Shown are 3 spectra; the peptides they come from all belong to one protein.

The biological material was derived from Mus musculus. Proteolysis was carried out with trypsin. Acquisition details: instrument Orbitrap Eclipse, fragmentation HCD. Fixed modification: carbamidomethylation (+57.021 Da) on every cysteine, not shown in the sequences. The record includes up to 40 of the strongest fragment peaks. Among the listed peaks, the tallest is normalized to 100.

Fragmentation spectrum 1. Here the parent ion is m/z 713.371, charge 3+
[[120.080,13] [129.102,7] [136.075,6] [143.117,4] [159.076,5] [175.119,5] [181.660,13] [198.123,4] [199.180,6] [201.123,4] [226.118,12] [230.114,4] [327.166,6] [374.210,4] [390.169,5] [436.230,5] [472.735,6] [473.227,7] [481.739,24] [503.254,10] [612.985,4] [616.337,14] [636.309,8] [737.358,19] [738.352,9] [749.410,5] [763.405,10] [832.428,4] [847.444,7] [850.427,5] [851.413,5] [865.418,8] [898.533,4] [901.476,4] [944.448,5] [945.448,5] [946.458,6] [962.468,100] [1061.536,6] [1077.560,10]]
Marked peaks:
175.119	y1 +R
436.230	y3 +NF
636.309	y5 +AE
737.358	y6 +T
865.418	y7 +Q
962.468	y8 +P
481.739	y8++
1061.536	y9 +V
374.210	b3 +IIM[Oxidation]
503.254	b4 +E
616.337	b5 +L
763.405	b6 +F
1077.560	b9 +SNI
944.448	y8-H2O
945.448	y8-NH3
472.735	y8-H2O++
473.227	y8-NH3++
832.428	b7-H2O
199.180	a2
198.123	int PQ-CO
226.118	int PQ
230.114	int QT
327.166	int PQT
390.169	int IM[Oxidation]E
120.080	immonium F
946.458	y8-NH3 13C
Best candidate: IIM[Oxidation]ELFSNIVPQTAENFR (confidence 0.99)

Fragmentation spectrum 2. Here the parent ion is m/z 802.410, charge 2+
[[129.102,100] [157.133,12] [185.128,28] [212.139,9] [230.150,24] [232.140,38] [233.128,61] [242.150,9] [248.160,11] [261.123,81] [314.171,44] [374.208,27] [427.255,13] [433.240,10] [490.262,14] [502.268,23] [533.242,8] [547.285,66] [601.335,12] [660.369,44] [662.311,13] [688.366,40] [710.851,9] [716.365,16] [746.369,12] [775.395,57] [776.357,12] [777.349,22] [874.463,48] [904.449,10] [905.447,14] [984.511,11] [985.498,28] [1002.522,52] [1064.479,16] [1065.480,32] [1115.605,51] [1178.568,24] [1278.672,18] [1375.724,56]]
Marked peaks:
232.140	y2 +GR
547.285	y5 +VTD
662.311	y6 +D
776.357	y7 +N
904.449	y8 +K
1064.479	y9 +C
185.128	b2 +IA
314.171	b3 +E
427.255	b4 +L
157.133	a2
Best candidate: IAELLCKNDVTDGR (confidence 0.99)
Likely also present: TKPYIQVDIGGGQTK, 2+, precursor 802.94. Ions: b2 230.150, y2 248.160, y4 433.240, b4 490.262, y7 660.369, y8 775.395, y9 874.463, y10 1002.522, b10 1115.605, y12 1278.672, y13 1375.724

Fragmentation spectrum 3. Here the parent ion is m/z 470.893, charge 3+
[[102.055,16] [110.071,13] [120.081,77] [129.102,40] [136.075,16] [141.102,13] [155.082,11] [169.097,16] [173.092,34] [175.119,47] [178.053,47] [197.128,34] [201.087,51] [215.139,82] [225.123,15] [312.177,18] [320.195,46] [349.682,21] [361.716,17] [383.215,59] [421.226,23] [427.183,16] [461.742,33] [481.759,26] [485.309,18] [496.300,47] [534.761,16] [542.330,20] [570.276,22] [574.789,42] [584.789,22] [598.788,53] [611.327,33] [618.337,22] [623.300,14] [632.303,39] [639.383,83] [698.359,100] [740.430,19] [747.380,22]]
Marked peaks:
175.119	y1 +R
618.337	y4 +WKE
747.380	y5 +E
481.759	y7++ +SK
574.789	y9++ +GE
632.303	y10++ +D
623.300	y10-H2O++
102.055	immonium E
120.081	immonium F
Best candidate: FDGESKEWKER (confidence 0.99)

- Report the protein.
  E3 SUMO-protein ligase RanBP2 (Ranbp2, Q9ERU9).